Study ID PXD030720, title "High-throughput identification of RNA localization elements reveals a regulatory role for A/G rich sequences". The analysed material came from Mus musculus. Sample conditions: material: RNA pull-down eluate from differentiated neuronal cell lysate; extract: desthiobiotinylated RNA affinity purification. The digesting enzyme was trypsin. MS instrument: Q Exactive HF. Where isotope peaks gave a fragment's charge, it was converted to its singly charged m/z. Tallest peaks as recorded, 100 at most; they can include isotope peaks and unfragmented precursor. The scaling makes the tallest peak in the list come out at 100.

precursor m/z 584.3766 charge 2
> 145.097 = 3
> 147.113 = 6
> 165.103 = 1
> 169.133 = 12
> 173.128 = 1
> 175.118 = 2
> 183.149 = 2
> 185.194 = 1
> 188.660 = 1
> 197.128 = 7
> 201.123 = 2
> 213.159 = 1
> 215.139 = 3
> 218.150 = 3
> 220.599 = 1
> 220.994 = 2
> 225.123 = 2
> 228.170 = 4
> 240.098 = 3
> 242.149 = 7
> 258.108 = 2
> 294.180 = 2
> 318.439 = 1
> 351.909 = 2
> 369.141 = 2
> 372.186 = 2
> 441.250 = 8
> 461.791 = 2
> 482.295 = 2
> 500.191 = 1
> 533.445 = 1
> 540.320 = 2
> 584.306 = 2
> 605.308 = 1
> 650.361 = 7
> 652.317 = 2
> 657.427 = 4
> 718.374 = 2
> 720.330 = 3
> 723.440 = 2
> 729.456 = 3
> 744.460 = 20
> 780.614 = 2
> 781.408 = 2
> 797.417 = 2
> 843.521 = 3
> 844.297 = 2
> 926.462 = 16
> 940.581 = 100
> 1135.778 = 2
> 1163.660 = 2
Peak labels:
y1+ +K 147.113
y2+ +A 218.150
y6+ 657.427
y7+ +S 744.460
y8+ +V 843.521
y9+ +P 940.581
b2+ +KV 228.170
y2-NH3+ 201.123
y9-H2O++ 461.791
int. VP-CO 169.133
int. VP 197.128
Best match: KVPVSVNLLAK (near certain)
Mods: none | Elemental formula: C54H98N14O14 | Calculated mass: 1166.7387 Da | Precursor error: -0.0 ppm | Share of listed intensity explained: 61% | Bonds covered: 6 of 10 | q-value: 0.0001 | Residues the ladder does not order: K1-V2, V6-L9